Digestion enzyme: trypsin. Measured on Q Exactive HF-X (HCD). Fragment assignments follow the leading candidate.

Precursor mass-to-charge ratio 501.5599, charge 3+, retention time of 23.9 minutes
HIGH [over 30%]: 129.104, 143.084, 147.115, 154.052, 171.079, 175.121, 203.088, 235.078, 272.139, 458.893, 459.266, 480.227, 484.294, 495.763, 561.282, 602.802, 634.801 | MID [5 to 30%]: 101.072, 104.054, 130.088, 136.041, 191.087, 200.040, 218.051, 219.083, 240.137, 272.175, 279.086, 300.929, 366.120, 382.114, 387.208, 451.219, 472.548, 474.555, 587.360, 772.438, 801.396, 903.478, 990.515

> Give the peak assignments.
y1 = 147.115, y4 = 459.266, y5 = 587.360, y7 = 772.438, y8 = 903.478, y9 = 990.515, y9^2 = 495.763, y10^2 = 561.282, y11^2 = 634.801, y12^3 = 472.548, b2 = 235.078, b3 = 382.114, y1-H2O = 129.104, y1-NH3 = 130.088, y11-CH4SO^2 = 602.802, b2-CH4SO = 171.079, precursor-CH4SO^3 = 480.227, int. M(ox)MS = 366.120, Q immonium = 101.072, M immonium = 104.054

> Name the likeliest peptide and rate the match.
1) SM(ox)M(ox)MSMGQKPSQK, good
2) SM(ox)MM(ox)SMGQKPSQK, speculative
These differ only in where the modification sits.